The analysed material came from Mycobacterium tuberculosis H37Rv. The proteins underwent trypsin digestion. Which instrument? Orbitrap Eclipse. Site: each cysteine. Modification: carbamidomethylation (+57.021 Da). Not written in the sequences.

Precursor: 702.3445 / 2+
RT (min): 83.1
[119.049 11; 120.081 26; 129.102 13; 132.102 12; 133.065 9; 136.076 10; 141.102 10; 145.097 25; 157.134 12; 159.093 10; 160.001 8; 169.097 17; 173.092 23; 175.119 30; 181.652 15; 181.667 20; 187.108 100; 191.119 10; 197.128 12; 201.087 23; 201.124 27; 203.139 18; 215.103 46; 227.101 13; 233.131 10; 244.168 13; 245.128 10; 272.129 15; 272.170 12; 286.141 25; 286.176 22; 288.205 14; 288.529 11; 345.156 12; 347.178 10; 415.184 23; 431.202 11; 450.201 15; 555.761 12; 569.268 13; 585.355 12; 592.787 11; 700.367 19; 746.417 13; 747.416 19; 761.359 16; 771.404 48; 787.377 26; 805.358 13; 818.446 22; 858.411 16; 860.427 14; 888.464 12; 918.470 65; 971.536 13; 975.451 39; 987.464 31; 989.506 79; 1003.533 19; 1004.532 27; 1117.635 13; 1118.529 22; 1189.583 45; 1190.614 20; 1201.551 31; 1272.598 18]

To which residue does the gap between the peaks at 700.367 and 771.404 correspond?
Observed difference: 71.037. Matching residue: alanine (A). Residue mass: 71.037.

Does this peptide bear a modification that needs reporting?
Modifications to report: none.

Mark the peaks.
132.102: y1 +I, 203.139: y2 +A, 700.367: y6, 771.404: y7 +A, 918.470: y8 +F, 989.506: y9 +A, 1189.583: y11 +AE, 215.103: b2 +DV, 286.141: b3 +A, 415.184: b4 +E, 860.427: b8, 975.451: b9 +D, 1201.551: b11 +PE, 1272.598: b12 +A, 187.108: a2, 173.092: internal AE-CO, 201.087: internal AE, 227.101: internal PE, 120.081: imm F

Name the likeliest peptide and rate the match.
1. DVAEAFARDPEAI: 99%

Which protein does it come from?
Cobalamin-independent methionine synthase MetE C-terminal/archaeal domain-containing protein (Rv3015c, I6YAW3), residues 325 to 337.

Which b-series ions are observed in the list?
b2, b3, b4, b8, b9, b11 and b12.

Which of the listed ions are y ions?
y1, y2, y6, y7, y8, y9 and y11.

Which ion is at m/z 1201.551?
The peak at m/z 1201.551 is the ion b11, which here means the first 11 residues (DVAEAFARDPE), charge 1+.